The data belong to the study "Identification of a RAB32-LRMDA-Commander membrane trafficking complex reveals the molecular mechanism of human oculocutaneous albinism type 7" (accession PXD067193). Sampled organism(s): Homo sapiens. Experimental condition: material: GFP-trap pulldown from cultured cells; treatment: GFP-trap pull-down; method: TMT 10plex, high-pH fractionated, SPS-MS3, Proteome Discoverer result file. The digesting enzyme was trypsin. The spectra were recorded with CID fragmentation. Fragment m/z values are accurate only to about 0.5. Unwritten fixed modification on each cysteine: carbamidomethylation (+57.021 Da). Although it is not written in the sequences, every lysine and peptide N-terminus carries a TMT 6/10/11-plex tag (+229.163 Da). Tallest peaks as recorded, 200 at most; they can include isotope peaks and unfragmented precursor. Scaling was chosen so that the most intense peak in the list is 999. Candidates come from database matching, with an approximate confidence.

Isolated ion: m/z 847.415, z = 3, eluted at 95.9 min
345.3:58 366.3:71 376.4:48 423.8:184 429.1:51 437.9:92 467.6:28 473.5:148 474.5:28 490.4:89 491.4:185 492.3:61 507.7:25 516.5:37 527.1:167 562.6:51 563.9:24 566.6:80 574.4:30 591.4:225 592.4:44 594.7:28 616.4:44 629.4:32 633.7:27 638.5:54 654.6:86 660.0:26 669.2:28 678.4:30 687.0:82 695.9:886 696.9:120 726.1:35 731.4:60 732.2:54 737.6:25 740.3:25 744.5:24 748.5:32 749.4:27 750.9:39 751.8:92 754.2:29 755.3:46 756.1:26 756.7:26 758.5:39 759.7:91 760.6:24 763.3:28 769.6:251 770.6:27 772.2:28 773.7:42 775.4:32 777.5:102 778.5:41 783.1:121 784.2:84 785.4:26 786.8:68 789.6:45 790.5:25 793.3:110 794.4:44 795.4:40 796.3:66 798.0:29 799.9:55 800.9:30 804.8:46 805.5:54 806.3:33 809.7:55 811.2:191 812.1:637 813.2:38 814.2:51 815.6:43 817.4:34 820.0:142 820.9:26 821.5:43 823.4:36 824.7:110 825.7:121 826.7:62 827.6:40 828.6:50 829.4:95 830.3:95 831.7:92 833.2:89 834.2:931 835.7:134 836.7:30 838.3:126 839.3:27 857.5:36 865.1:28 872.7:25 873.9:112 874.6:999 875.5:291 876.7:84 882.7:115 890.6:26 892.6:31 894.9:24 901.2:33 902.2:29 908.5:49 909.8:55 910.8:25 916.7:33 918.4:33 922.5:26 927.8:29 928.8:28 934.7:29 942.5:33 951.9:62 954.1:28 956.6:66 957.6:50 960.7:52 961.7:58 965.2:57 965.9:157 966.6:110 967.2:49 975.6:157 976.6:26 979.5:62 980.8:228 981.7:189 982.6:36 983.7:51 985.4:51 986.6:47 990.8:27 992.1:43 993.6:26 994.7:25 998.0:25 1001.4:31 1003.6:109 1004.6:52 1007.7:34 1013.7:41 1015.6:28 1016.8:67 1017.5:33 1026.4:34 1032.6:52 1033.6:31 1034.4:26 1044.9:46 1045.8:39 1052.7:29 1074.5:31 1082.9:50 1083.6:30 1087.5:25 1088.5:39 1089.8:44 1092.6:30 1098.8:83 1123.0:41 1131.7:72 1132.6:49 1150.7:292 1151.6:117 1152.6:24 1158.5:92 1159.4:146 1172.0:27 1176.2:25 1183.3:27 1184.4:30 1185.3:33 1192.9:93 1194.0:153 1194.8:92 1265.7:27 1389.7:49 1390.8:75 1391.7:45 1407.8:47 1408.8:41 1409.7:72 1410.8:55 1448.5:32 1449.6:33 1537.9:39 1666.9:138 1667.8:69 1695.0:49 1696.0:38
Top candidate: DRDDN(deam)SVVGSDFEPWTNK
Reliability: probable, 95%
Mods: deamidation on N5
Formula: C104[13C]8H168N26[15N]2O39
Monoisotopic mass: 2539.2233 Da
Bond coverage: 14 of 17
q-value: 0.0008
From protein: VPS35 endosomal protein-sorting factor-like (VPS35L, Q7Z3J2)
Position in protein: 103-120
Organism: Homo sapiens
Precursor neutral mass: 2539.223 Da
Matched peaks:
376.4,y1
423.8,b5^2+
437.9,y5^2+
473.5,a2 or y2-17
490.4,y2
566.6,b8^2+
591.4,y3
592.4,y3 M+1
616.4,b3
687.0,b11-18^2+
695.9,b11^2+
731.4,b4
769.6,b12^2+
777.5,y4
778.5,y4 M+1
829.4,b5-17
834.2,b13^2+
874.6,y5
875.5,y5 M+1
882.7,b14^2+
966.6,b15-18^2+
975.6,b15^2+
1003.6,y6
1004.6,y6 M+1
1032.6,b7
1033.6,b7 M+1
1098.8,y17^2+
1131.7,b8
1150.7,y7
1151.6,y7 M+1
1265.7,y8
1409.7,y10
1410.8,y10 M+1
1666.9,b13
1667.8,b13 M+1
1695.0,y13
1696.0,y13 M+1